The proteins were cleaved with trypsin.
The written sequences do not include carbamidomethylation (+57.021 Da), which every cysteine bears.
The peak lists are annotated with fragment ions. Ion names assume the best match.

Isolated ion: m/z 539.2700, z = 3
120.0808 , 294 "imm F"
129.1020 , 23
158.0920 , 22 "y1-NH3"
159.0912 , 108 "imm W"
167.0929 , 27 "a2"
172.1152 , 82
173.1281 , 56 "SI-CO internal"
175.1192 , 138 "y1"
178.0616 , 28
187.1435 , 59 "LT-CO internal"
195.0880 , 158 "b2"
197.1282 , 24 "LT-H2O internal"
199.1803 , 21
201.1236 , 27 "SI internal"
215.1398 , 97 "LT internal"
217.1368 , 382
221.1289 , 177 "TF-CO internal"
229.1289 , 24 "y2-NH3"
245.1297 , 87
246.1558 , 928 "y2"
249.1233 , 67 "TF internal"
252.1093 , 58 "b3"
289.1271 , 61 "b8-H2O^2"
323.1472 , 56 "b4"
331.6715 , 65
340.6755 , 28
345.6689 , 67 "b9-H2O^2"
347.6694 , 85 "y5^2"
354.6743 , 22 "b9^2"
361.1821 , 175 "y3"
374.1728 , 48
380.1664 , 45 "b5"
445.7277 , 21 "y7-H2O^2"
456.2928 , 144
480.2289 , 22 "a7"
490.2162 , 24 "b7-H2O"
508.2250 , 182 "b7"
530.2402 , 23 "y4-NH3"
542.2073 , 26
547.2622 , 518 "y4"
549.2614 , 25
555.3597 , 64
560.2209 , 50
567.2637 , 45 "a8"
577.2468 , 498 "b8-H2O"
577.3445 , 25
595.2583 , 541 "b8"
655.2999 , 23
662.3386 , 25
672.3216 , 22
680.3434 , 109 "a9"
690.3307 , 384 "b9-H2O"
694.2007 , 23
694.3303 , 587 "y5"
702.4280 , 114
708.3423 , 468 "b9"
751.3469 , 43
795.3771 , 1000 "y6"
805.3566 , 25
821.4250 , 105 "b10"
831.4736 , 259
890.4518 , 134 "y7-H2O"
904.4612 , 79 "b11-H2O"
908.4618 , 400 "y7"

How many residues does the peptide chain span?
16 residues.

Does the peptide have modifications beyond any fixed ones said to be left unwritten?
No modifications to list.

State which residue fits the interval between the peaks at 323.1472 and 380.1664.
That is a gap of 57.0192, so it matches glycine (G) (residue mass 57.0215).

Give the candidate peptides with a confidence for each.
GHGAGGASILTFWDAR (confidence 99%)

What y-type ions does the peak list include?
y1, y2, y3, y4, y5, y6 and y7.

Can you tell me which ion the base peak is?
That peak, m/z 795.3771, is y6: the last 6 residues (TFWDAR), charge 1+.

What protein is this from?
Pancreatic alpha-amylase (AMY2A, P04746, Homo sapiens), residues 319 to 334; number of other genes with the same peptide: 2.